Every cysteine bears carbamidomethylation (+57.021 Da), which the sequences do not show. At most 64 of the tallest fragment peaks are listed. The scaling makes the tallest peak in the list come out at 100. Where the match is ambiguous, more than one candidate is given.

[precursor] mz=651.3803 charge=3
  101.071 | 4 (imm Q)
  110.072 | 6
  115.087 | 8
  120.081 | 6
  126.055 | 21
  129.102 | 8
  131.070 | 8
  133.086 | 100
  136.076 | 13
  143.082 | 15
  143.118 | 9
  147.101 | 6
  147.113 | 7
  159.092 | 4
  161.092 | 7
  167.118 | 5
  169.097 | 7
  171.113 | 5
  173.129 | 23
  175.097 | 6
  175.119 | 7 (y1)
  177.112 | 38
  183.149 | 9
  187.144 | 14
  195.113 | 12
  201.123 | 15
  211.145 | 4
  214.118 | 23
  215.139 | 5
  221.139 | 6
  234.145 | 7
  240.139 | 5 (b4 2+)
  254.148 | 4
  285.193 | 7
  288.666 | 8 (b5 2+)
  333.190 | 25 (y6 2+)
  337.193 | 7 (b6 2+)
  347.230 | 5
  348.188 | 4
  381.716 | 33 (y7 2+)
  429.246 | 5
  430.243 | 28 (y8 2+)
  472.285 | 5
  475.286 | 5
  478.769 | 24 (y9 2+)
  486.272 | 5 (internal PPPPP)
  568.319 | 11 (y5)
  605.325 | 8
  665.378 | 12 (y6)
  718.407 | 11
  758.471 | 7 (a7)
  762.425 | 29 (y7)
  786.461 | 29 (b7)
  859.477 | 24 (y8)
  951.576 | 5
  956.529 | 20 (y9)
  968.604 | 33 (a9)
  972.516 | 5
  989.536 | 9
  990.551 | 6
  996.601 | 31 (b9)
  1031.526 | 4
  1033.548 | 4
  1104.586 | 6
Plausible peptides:
1) RPQPPPLPLPPPPPAPQR: very strong
Mods: none | Calculated monoisotopic mass: 1951.1156 Da | Bond coverage: 10 of 17 | Measured neutral mass: 1951.119 Da | Residues whose order the peaks leave open: R1-P4, P8-L9, P14-Q17

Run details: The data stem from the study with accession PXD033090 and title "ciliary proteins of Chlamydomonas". The sample was obtained from Chlamydomonas reinhardtii. The study asks how different transition zone proteins control the protein composition of cilia in Chlamydomonas reinhardtii. Cilia were isolated from wild type and three transition zone mutants (tctn1, cep290, nphp4) and profiled by label-free proteomics. The sample: strain: 21gr (CC-1690, mt+); genotype: wild type; material: cilia. Protein digestion was performed with trypsin. Fragment spectra were generated by HCD and measured on Q Exactive HF.